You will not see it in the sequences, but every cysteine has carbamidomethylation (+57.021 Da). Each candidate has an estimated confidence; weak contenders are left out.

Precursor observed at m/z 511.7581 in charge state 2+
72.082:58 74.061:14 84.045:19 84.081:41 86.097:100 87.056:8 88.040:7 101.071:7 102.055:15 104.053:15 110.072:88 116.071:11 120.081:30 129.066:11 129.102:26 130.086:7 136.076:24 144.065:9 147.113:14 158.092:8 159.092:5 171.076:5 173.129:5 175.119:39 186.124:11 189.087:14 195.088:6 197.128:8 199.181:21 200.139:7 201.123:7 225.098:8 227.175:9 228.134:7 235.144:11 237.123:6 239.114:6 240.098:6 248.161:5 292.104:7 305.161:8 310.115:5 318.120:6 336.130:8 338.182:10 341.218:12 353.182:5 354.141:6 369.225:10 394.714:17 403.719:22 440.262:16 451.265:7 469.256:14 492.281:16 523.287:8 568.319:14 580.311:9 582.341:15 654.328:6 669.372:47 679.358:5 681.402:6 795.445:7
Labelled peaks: 175.119 is y1, 469.256 is y3, 582.341 is y4, 669.372 is y5, 403.719 is y6²⁺, 354.141 is b3, 158.092 is y1-NH3, 305.161 is y2-NH3, 394.714 is y6-H2O²⁺, 336.130 is b3-H2O, 88.040 is a1, 189.087 is a2, 173.129 is int. SI-CO, 201.123 is int. SI, 225.098 is int. HS, 239.114 is int. TH, 338.182 is int. HSI, 74.061 is immonium T, 86.097 is immonium L/I, 110.072 is immonium H, 120.081 is immonium F
Leading candidate: DTHSIFFR (confident)
Mods: none
Stretches of unproven order: D1-T2

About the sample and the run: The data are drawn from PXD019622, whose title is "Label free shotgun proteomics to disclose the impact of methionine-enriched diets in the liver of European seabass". The origin of the sample is Dicentrarchus labrax. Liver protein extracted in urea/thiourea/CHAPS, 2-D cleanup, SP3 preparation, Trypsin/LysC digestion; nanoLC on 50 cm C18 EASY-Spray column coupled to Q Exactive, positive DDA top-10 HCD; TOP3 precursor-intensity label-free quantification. The sample: material: liver; time: 85 days of feeding. The digestion used trypsin. Acquisition was done on Q Exactive.